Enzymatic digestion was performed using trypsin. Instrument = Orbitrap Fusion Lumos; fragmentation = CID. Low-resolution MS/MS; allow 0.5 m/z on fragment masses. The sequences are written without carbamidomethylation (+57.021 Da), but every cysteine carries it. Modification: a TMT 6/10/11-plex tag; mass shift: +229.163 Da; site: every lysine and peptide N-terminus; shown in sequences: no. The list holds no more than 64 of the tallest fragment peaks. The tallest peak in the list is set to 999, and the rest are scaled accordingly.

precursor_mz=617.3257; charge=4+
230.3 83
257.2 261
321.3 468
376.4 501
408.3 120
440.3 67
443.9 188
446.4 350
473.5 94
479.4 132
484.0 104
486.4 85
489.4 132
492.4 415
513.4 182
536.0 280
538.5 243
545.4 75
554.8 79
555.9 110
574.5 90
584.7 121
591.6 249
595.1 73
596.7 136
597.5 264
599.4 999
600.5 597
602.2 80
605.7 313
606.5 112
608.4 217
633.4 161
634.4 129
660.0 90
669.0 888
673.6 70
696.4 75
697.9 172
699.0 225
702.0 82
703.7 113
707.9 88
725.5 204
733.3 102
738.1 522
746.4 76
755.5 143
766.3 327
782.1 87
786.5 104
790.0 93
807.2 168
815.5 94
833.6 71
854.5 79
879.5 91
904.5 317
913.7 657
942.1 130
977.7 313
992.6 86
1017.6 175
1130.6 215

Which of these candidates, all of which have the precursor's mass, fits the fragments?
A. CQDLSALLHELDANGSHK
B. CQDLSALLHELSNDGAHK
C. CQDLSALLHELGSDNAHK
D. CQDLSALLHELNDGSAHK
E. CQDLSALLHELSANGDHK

Answer: B
A count of matched b and y ions gives 24 for A, 28 for B, 26 for C, 26 for D and 24 for E.

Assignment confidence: 0.99
Fragment matches: y2^2 at 257.2, y4^2 at 321.3, y1 at 376.4, y10^3 at 446.4, y7^2 at 479.4, y2 at 513.4, y8^2 at 536.0, y13^3 at 545.4, y9-H2O^2 at 591.6, b3 at 633.4, y10-H2O^2 at 660.0, y10^2 at 669.0, b10^2 at 699.0, y11^2 at 725.5, b4 at 746.4, b11^2 at 755.5, y12^2 at 782.1, b12-H2O^2 at 790.0, b5-H2O at 815.5, b5 at 833.6, b6 at 904.5, b14^2 at 913.7, b15^2 at 942.1, b16^2 at 977.7, b7 at 1017.6, b8 at 1130.6